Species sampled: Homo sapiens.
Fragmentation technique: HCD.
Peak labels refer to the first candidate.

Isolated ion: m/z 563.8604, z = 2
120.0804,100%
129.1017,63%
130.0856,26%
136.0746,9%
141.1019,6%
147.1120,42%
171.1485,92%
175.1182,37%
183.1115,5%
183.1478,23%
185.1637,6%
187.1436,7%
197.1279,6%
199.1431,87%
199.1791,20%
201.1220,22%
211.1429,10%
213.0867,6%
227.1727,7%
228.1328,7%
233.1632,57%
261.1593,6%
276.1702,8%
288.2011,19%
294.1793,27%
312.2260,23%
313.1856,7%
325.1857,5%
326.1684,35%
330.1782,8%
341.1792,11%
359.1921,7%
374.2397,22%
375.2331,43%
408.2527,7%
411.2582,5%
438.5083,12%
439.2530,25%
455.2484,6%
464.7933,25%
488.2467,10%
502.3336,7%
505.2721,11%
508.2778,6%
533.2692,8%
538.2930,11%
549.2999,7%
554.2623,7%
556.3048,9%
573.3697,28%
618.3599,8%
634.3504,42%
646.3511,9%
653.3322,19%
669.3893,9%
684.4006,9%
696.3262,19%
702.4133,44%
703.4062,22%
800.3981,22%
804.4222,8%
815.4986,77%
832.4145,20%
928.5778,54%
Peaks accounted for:
147.1120 → y1 +K
374.2397 → y3 +NL
502.3336 → y4 +K
573.3697 → y5 +A
702.4133 → y6 +E
815.4986 → y7 +L
408.2527 → y7^2
928.5778 → y8 +I
464.7933 → y8^2
199.1431 → b2 +VV
312.2260 → b3 +I
129.1017 → y1-18
130.0856 → y1-17
684.4006 → y6-18
171.1485 → a2
Sequence: VVILEAKNLK (99%)
Modified residues: none; Matched intensity: 43%; From protein: Synaptotagmin-1 (SYT1, P21579); Protein's organism: Homo sapiens; Precursor neutral mass: 1125.706 Da